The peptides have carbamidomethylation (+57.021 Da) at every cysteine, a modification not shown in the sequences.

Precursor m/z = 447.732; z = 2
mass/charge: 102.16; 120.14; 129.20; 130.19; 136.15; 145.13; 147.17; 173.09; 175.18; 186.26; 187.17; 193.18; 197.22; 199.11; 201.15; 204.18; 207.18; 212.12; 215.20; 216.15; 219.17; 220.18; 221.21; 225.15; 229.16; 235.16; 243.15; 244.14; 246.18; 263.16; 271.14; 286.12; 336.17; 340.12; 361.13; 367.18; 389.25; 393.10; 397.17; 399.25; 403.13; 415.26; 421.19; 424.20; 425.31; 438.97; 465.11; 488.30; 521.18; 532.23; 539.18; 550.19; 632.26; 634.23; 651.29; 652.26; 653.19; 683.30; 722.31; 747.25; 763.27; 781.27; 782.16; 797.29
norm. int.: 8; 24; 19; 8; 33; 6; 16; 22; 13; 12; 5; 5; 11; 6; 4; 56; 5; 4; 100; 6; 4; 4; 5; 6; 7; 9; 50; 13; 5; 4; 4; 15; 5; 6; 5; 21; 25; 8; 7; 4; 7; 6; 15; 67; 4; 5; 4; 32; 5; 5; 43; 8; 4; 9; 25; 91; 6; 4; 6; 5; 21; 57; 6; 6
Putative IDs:
- IELDGYGK	99%
Molecular formula: C40H63N9O14
Backbone bonds with an ion: 7 of 7
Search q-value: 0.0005
From protein: Uncharacterized protein (SPN3US_0117, G5DEL0)
Species: Salmonella phage
Neutral mass: 893.449 Da
Order not fixed by the main ion series: none
Fragment ions: 129.20: y1-18, 136.15: immonium Y, 147.17: y1, 204.18: y2, 215.20: a2, 225.15: b2-18, 243.15: b2, 367.18: y3, 424.20: y4, 425.31: y4 13C, 521.18: y5-18, 539.18: y5, 634.23: y6-18, 652.26: y6, 653.19: y6 13C, 763.27: y7-18, 781.27: y7, 782.16: y7 13C

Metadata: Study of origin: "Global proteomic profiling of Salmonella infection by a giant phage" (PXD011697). Sample species: Salmonella phage SPN3US. Sample conditions: material: cells; medium: M9CA medium with glucose. Peptides were produced with trypsin as the protease. Source instrument: Orbitrap Fusion Lumos. Low-resolution MS/MS; allow 0.5 m/z on fragment masses.